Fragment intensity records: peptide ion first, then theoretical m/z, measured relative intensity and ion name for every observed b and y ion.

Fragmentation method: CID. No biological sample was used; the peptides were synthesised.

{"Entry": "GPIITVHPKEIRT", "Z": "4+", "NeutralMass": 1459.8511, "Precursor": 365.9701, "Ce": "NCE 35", "mz": [120.066, 155.081, 195.129, 216.134, 248.485, 259.650, 268.166, 276.167, 294.171, 315.196, 323.698, 358.210, 359.716, 360.877, 372.224, 381.250, 389.251, 398.572, 408.242, 436.266, 440.754, 447.938, 468.617, 472.290, 482.297, 490.288, 518.293, 536.811, 540.812, 581.366, 593.353, 597.354, 646.388, 653.896, 702.422, 718.425, 743.441, 880.500], "rel_int": [0.5, 18.2, 0.2, 0.2, 0.1, 0.8, 6.0, 1.4, 4.8, 0.9, 0.3, 1.8, 1.3, 0.4, 11.8, 2.4, 3.3, 57.9, 0.1, 84.3, 14.6, 1.1, 7.6, 1.2, 1.5, 20.8, 3.5, 0.5, 100.0, 0.4, 1.1, 20.5, 0.9, 0.2, 0.1, 0.1, 2.1, 0.1], "ion": ["y1", "b2", "y3++", "y5+++", "y6+++", "y4++", "b3", "y2", "y7+++", "b9+++", "y5++", "b10+++", "b7++", "y9+++", "y6++", "b4", "y3", "y10+++", "b8++", "y11+++", "y7++", "b12+++", "y12+++", "b9++", "b5", "y8++", "y4", "b10++", "y9++", "b6", "b11++", "y10++", "y5", "y11++", "y12++", "b7", "y6", "y7"]}

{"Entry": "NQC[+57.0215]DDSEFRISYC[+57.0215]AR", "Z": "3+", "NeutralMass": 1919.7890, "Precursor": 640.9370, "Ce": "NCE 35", "mz": [203.597, 243.109, 246.156, 285.129, 385.187, 403.139, 406.187, 463.237, 518.166, 536.771, 569.250, 576.722, 601.293, 633.193, 633.264, 644.809, 656.282, 676.780, 702.322, 720.225, 758.312, 759.836, 769.366, 839.851, 849.268, 873.846, 903.880, 925.467, 996.336, 1072.536, 1152.438, 1265.521], "rel_int": [0.1, 5.4, 0.1, 0.3, 0.3, 2.0, 1.0, 3.8, 0.9, 13.8, 3.6, 1.4, 2.8, 1.6, 1.6, 2.5, 4.2, 0.3, 9.0, 0.3, 0.2, 24.0, 1.8, 100.0, 0.8, 0.1, 0.7, 0.1, 0.3, 0.2, 0.2, 0.1], "ion": ["y3++", "b2", "y2", "y4++", "y6++", "b3", "y3", "y7++", "b4", "y8++", "y4", "b9++", "y9++", "b5", "b10++", "y10++", "y5", "b11++", "y11++", "b6", "b12++", "y12++", "y6", "y13++", "b7", "b14++", "y14++", "y7", "b8", "y8", "b9", "b10"]}

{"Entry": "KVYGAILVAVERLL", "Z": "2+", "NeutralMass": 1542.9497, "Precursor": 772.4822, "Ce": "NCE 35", "mz": [228.171, 245.186, 373.234, 391.234, 400.255, 401.287, 448.255, 458.287, 513.340, 519.293, 530.330, 572.342, 577.369, 629.398, 632.377, 650.393, 658.900, 700.435, 706.935, 708.435, 745.461, 799.504, 844.529, 912.588, 915.566, 1014.635, 1025.672, 1096.709, 1143.677, 1153.730, 1299.778, 1316.794, 1412.862, 1415.862], "rel_int": [2.0, 0.8, 5.0, 7.2, 0.2, 15.0, 3.4, 0.3, 0.6, 18.0, 25.8, 2.7, 0.5, 42.0, 40.2, 47.8, 0.4, 97.2, 94.5, 4.3, 42.9, 84.4, 44.5, 100.0, 24.7, 16.3, 57.5, 16.8, 10.5, 40.9, 2.3, 84.2, 0.1, 25.0], "ion": ["b2", "y2", "b7++", "b3", "y7++", "y3", "b4", "b9++", "y9++", "b5", "y4", "b11++", "y11++", "y5", "b6", "b12++", "y12++", "y6", "b13++", "y13++", "b7", "y7", "b8", "y8", "b9", "b10", "y9", "y10", "b11", "y11", "b12", "y12", "b13", "y13"]}